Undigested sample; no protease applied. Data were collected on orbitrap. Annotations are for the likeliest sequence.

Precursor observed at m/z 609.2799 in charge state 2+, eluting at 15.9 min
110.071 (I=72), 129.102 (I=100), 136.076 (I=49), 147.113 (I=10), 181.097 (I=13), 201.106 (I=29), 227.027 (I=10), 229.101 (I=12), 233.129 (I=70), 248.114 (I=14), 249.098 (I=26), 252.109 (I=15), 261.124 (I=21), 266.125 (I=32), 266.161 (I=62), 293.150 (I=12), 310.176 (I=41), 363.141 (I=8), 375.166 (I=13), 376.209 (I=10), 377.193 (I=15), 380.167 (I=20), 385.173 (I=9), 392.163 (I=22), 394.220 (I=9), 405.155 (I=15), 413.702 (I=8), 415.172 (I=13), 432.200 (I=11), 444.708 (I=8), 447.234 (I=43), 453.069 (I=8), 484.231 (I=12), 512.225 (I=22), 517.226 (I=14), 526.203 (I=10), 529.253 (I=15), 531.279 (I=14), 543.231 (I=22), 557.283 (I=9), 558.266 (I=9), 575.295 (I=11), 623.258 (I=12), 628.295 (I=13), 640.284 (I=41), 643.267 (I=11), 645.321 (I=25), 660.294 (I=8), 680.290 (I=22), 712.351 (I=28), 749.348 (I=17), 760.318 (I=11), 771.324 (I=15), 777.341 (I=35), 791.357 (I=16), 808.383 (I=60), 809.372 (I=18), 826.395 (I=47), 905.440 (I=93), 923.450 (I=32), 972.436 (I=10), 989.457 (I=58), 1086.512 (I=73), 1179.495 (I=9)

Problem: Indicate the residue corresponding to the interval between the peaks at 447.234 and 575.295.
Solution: The gap equals 128.061 and corresponds to glutamine (Q), which has a residue mass of 128.059.

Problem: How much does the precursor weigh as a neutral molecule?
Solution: Subtract 1.00728 from the m/z and multiply the result by 2: 1216.545 Da.

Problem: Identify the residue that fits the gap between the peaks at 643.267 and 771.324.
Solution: The spacing of 128.057 matches glutamine (Q), whose residue mass is 128.059.

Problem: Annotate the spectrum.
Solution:
| m/z | ion |
|---|---|
| 1086.512 | y8 |
| 110.071 | immonium H |
| 989.457 | y7 |
| 136.076 | immonium Y |
| 826.395 | y6 |
| 447.234 | y3 |
| 310.176 | y2 |
| 640.284 | int(PYNHQ) |
| 777.341 | int(PYNHQH) |
| 201.106 | a2 |
| 712.351 | y5 |
| 392.163 | b3 |
| 543.231 | int(YNHQ) |
| 512.225 | int(PYNH) |
| 380.167 | int(NHQ) |
| 809.372 | y6-NH3 |
| 771.324 | b6 |
| 531.279 | int(HQHK) |
| 517.226 | int(NHQH) |
| 415.172 | int(YNH) |
| 375.166 | int(PYN) |
| 293.150 | y2-NH3 |
| 229.101 | b2 |
| 575.295 | y4 |
| 643.267 | b5 |
| 972.436 | y7-NH3 |
| 557.283 | y4-H2O |
| 394.220 | int(QHK) |
| 558.266 | y4-NH3 |
| 413.702 | y6²⁺ |

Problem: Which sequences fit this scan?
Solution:
1. MPYNHQHKY	firm, 99%